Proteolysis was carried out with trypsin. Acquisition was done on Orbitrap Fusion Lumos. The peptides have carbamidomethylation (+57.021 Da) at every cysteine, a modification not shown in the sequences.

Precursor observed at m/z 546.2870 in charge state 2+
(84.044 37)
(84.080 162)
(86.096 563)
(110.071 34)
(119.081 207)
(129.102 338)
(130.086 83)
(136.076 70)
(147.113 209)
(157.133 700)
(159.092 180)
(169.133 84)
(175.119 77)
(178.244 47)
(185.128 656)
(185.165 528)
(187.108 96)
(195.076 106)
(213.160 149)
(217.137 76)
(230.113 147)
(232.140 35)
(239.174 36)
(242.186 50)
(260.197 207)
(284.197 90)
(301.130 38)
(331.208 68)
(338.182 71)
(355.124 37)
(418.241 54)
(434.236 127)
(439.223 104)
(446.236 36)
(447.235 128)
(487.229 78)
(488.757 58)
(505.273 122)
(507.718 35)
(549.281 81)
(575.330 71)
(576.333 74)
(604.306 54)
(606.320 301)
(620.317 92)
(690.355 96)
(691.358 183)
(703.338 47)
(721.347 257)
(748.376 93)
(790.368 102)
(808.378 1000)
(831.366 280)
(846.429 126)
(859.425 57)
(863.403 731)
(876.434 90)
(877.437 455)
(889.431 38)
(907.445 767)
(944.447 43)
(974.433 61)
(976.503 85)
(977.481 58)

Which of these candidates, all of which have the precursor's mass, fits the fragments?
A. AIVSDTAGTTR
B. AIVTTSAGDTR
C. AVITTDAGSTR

Answer: A

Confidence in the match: very strong, 99%
Assignments:
86.10: immonium L/I
157.13: a2
175.12: y1
185.13: b2
187.11: int. VS
230.11: int. TAG
284.20: b3
434.24: y4
505.27: y5
606.32: y6
703.34: y7-H2O
721.35: y7
790.37: y8-H2O
808.38: y8
889.43: y9-H2O
907.45: y9
Probable co-eluting peptide: IVWDKHYK, charge 2, m/z 544.80; its peaks: y1 147.11, b2 213.16, y3 447.24, y4 575.33, y5 690.36, y6 876.43